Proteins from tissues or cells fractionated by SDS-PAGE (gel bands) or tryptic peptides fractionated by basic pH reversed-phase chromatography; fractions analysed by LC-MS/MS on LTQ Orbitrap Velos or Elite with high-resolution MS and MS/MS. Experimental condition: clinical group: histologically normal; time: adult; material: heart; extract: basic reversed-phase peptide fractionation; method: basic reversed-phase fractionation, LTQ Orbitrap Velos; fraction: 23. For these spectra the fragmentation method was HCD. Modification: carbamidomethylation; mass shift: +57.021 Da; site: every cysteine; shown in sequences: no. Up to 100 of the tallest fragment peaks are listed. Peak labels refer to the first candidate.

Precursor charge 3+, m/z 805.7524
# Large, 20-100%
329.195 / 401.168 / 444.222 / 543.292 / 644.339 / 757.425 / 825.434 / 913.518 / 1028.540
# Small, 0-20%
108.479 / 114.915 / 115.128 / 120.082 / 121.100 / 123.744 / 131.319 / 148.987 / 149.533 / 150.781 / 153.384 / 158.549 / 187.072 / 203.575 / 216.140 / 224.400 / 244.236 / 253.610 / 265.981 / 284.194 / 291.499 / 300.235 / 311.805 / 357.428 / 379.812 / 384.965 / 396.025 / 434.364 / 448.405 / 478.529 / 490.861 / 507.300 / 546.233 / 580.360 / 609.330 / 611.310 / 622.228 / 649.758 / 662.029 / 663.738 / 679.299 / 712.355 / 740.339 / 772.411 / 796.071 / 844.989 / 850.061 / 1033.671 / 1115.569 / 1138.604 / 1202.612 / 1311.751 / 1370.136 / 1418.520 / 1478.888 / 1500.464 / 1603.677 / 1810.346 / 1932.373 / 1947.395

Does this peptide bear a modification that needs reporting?
Yes. Modification list: deamidation on N21.

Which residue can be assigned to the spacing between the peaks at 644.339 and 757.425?
A residue mass of 113.084, that of leucine or isoleucine (L/I), matches the observed gap of 113.086.

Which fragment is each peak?
329.195 y3 | 444.222 y4 | 543.292 y5 | 644.339 y6 | 757.425 y7 | 913.518 y9 | 1028.540 y10 | 1115.569 y11 | 1202.612 y12 | 187.072 b2 | 401.168 b4 | 611.310 b6 | 712.355 b7 | 825.434 b8

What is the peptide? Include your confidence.
ADVDPLTITSSLSSDGVLTVN(+0.98)GPR
Probability: 0.99

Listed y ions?
y3, y4, y5, y6, y7, y9, y10, y11 and y12.

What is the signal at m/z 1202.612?
m/z 1202.612, ion y12, the last 12 residues (SSDGVLTVNGPR), charge 1+.